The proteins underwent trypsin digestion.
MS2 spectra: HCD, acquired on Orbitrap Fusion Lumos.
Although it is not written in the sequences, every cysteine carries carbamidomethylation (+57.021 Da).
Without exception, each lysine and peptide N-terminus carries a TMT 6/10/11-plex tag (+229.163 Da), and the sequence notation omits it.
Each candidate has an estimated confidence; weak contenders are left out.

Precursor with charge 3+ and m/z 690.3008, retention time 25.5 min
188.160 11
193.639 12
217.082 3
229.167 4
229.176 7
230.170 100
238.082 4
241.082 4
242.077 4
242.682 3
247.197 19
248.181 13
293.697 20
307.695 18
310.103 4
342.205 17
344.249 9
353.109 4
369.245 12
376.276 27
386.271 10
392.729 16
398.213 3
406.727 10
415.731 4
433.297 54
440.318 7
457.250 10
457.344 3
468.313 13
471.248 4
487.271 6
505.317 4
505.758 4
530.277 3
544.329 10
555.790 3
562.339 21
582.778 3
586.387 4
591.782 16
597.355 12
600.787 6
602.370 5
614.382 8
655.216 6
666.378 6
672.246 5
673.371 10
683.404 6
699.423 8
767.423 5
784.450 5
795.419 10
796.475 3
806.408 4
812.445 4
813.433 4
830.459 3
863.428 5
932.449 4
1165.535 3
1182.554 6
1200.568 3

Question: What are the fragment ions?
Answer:
376.276  y1 +K
433.297  y2 +G
562.339  y3 +E
806.408  y5 +DE
863.428  y6 +G
386.271  b1 +R
193.639  b1++
614.382  b3 +VE
307.695  b3++
544.329  y3-H2O
673.371  y4-H2O
932.449  y7-H3PO4
468.313  b2-NH3
597.355  b3-NH3
683.404  b4-H3PO4
342.205  b4-H3PO4++
812.445  b5-H3PO4
406.727  b5-H3PO4++
471.248  b6-H3PO4++
457.344  a2
586.387  a3
230.170  whole tag

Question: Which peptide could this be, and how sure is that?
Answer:
1. RVES[Phospho]EES[Phospho]GDEEGK (prob. 99%)

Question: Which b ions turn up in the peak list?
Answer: b1 and b3.

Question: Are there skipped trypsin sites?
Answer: 1 altogether: after R1.

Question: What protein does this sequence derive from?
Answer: Protein phosphatase 1 regulatory subunit 7 (PPP1R7, Q15435), residues 21 to 33.

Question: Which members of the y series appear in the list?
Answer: y1, y2, y3, y5 and y6.